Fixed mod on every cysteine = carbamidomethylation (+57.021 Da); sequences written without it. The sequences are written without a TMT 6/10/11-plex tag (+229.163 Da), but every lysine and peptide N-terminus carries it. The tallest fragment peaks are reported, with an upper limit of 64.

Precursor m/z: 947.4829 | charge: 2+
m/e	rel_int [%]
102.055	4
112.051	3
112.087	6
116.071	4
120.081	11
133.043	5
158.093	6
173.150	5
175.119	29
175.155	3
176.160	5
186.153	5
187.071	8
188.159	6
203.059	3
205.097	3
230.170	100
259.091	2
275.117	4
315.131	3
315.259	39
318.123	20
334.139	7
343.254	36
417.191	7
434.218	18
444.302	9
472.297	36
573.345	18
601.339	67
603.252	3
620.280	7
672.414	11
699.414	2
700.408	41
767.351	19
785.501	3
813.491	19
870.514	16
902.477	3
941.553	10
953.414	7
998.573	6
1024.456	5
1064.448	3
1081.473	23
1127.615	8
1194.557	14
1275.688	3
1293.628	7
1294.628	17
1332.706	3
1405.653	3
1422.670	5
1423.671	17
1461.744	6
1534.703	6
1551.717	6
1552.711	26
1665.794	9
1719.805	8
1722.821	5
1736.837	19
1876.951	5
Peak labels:
- 175.119: y1
- 434.218: y3
- 620.280: y5
- 767.351: y6
- 953.414: y8
- 1024.456: y9
- 1081.473: y10
- 1194.557: y11
- 1293.628: y12
- 1422.670: y13
- 1551.717: y14
- 343.254: b1
- 472.297: b2
- 601.339: b3
- 700.408: b4
- 813.491: b5
- 870.514: b6
- 941.553: b7
- 998.573: b8
- 1127.615: b9
- 158.093: y1-NH3
- 318.123: y2-NH3
- 417.191: y3-NH3
- 603.252: y5-NH3
- 1064.448: y10-NH3
- 1405.653: y13-NH3
- 315.259: a1
- 444.302: a2
- 573.345: a3
- 672.414: a4
- 785.501: a5
- 187.071: GE internal
- 205.097: FG internal
- 259.091: EE internal
- 315.131: GAGE internal
- 334.139: GEF internal
- 102.055: immonium E
- 112.087: immonium R-NH3
- 120.081: immonium F
- 133.043: immonium C(cam)
- 230.170: cleaved tag
Interpretation: IEEVIGAGEFGEVCR, probability 0.99
Chemical formula: C79[13C]4H133N20[15N]O27S
Monoisotopic mass: 1892.9505 Da
Precursor mass error: +0.4 ppm
Backbone bonds with an ion: 12 of 14
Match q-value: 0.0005
Observed mass: 1892.951 Da
Stretches of unproven order: G11-E12, V13-C14

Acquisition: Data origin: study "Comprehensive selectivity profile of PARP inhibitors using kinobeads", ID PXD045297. The sample material stems from Homo sapiens. The sample: material: lysate mix of HEK293, K-562, HepG2 cells and placenta; method: kinobeads pull-down, TMT labelled. Protease for the digest: trypsin.